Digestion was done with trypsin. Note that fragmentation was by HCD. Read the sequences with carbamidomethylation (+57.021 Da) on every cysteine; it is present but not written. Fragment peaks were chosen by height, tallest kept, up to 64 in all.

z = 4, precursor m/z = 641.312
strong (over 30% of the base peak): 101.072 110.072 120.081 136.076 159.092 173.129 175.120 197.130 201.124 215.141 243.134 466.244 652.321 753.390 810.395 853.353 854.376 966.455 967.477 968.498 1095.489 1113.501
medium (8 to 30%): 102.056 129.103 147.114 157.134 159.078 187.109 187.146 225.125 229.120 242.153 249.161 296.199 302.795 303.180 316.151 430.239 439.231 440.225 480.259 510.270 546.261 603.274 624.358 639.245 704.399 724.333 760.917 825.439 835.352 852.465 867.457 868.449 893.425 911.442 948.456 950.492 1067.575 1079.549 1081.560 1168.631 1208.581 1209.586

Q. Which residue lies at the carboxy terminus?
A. Arginine, i.e. R.

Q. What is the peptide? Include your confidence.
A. TIHQEDELIEIQSDTGTWYQR, very high

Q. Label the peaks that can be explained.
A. 175.120 [y1], 303.180 [y2], 466.244 [y3], 652.321 [y4], 810.395 [y6], 911.442 [y7], 1113.501 [y9], 215.141 [b2], 480.259 [b4], 724.333 [b6], 966.455 [b8], 1079.549 [b9], 1208.581 [b10], 893.425 [y7-H2O], 1095.489 [y9-H2O], 197.130 [b2-H2O], 948.456 [b8-H2O], 187.146 [a2], 159.078 [int TG], 225.125 [int EL-H2O], 242.153 [int IQ], 243.134 [int EL], 101.072 [Imm-Q], 102.056 [Imm-E], 110.072 [Imm-H], 136.076 [Imm-Y], 159.092 [Imm-W], 1209.586 [b10 isotope]

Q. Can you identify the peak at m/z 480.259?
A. The signal at m/z 480.259 corresponds to b4, namely the first 4 residues (TIHQ), charge 1+.

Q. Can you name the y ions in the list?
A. y1, y2, y3, y4, y6, y7 and y9.

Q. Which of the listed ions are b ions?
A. b2, b4, b6, b8, b9 and b10.